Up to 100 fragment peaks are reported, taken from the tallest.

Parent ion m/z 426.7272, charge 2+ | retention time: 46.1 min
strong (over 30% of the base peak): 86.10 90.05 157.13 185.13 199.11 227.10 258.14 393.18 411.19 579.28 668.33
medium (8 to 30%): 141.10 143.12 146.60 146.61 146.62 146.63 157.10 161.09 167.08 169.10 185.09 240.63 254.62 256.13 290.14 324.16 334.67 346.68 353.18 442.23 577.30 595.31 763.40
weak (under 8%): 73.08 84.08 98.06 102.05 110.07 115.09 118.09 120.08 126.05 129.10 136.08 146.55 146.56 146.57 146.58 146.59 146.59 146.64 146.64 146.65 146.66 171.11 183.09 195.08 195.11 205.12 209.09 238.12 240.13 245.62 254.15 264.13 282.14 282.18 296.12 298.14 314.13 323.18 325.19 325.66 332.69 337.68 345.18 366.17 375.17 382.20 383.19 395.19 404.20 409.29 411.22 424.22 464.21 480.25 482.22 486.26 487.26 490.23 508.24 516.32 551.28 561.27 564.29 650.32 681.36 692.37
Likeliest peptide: ALPEPSPAA
Assignment confidence: almost certain
PTMs: none
Theoretical neutral mass: 851.4389 Da
Intensity explained: 72%
Cleavages seen: 7 of 8
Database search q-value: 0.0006
Protein: Plectin (PLEC, Q15149)
Species: Homo sapiens
Measured neutral mass: 851.440 Da
Annotation:
* 90.05 = y1
* 161.09 = y2
* 258.14 = y3
* 345.18 = y4
* 442.23 = y5
* 668.33 = y7
* 185.13 = b2
* 282.18 = b3
* 411.22 = b4
* 595.31 = b6
* 692.37 = b7
* 763.40 = b8
* 240.13 = y3-H2O
* 424.22 = y5-H2O
* 650.32 = y7-H2O
* 577.30 = b6-H2O
* 157.13 = a2
* 141.10 = internal-PA-CO
* 157.10 = internal-PS-CO
* 167.08 = internal-PS-H2O
* 169.10 = internal-PA
* 185.09 = internal-PS
* 199.11 = internal-PE-CO
* 209.09 = internal-PE-H2O
* 227.10 = internal-PE
* 238.12 = internal-SPA-H2O
* 256.13 = internal-SPA
* 264.13 = internal-PSP-H2O
* 282.14 = internal-PSP
* 296.12 = internal-EPS-H2O
* 314.13 = internal-EPS
* 324.16 = internal-PEP
* 353.18 = internal-PSPA
* 411.19 = internal-PEPS
* 508.24 = internal-PEPSP
* 579.28 = internal-PEPSPA
* 86.10 = imm(L/I)
* 102.05 = imm(E)

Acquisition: The biological source of the sample is Homo sapiens. Sample conditions: run type: fraction series; strain: SK-N-MC expressing HLA-A*02:01; material: cells; health: Ewing sarcoma; treatment: interferon gamma; dose: 100 IU/mL; time: 24 h; extract: HLA class I peptides (bb7.2 immunoprecipitation); fraction: 1. Protease treatment was omitted before the peptides were measured. The instrument was Orbitrap Fusion, and the fragmentation method was HCD.